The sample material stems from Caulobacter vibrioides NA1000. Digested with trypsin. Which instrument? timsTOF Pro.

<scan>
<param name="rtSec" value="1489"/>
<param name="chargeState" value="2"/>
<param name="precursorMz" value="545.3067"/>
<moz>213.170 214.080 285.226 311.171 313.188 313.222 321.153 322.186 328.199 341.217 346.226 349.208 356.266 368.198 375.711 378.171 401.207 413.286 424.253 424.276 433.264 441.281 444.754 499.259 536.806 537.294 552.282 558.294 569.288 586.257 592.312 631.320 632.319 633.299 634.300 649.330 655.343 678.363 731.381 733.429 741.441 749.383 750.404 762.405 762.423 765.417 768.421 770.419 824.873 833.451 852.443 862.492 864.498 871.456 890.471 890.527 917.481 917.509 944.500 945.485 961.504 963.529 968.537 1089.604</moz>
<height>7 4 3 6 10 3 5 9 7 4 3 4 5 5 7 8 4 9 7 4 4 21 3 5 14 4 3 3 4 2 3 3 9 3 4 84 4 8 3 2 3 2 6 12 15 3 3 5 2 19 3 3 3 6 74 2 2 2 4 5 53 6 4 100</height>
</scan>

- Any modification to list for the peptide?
  None to report.

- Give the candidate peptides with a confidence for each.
  1) KAGALPTEFR, 0.99

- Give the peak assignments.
  311.171	b4-NH3
313.188	int(AGAL)
322.186	y2
328.199	b4
375.711	b8-H2O++
413.286	a5
424.253	b5-NH3
441.281	b5
552.282	y4
631.320	y5-H2O
649.330	y5
750.404	b8-H2O
762.423	y6
768.421	b8
833.451	y7
890.471	y8
944.500	y9-NH3
961.504	y9
1089.604	prec

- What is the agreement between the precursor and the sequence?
  Theoretical m/z 545.3062; mass error +0.9 ppm.

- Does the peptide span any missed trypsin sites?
  The peptide has 1, after K1.

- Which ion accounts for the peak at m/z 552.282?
  m/z 552.282 is due to y4, that is, the last 4 residues (TEFR), charge 1+.

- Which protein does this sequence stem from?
  DUF2272 domain-containing protein (CCNA_02831, A0A0H3CA37), residues 62 to 71.